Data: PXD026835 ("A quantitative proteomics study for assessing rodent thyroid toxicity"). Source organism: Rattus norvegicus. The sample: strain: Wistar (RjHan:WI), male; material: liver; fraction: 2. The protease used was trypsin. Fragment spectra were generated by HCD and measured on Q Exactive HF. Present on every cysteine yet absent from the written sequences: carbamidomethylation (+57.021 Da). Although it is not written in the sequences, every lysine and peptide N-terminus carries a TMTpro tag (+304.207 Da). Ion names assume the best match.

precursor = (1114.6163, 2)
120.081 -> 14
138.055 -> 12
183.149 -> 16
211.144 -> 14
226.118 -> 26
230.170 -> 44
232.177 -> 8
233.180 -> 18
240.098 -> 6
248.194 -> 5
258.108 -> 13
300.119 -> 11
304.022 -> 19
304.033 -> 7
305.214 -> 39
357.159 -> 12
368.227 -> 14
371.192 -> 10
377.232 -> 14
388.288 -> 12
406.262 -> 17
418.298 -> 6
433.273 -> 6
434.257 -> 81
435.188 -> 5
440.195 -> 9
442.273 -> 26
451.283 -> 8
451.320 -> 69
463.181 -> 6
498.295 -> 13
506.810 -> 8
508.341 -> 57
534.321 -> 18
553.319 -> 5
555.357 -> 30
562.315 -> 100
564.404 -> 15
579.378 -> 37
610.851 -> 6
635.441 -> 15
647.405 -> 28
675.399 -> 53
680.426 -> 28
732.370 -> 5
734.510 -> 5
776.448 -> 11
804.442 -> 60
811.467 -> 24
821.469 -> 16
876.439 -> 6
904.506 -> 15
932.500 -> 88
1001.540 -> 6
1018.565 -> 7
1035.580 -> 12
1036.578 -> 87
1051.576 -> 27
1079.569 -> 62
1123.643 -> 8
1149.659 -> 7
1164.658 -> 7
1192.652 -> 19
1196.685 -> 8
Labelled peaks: 120.081 (imm(F)) | 183.149 (int. IP-CO) | 211.144 (int. IP) | 226.118 (int. PQ) | 240.098 (int. EQ-H2O) | 258.108 (int. EQ) | 305.214 (intact tag) | 357.159 (int. PQM) | 371.192 (int. QIE) | 406.262 (a1+) | 434.257 (b1+) | 451.320 (y1+) | 508.341 (y2+) | 534.321 (a2+) | 562.315 (b2+) | 579.378 (y3+) | 647.405 (a3+) | 675.399 (b3+) | 680.426 (y4+) | 776.448 (a4+) | 804.442 (b4+) | 811.467 (y5+) | 904.506 (a5+) | 932.500 (b5+) | 1018.565 (y7-H2O+) | 1036.578 (y7+) | 1051.576 (a6+) | 1079.569 (b6+) | 1149.659 (y8+) | 1164.658 (a7+) | 1192.652 (b7+)
Matches:
- EQIEQFIPQMTAGK	0.99
PTMs: only the fixed ones
Monoisotopic mass: 2227.2168 Da
Precursor error: +0.6 ppm
Matched intensity: 73%
Cleavages seen: 12 of 13
Organism: Rattus norvegicus
Observed mass: 2227.218 Da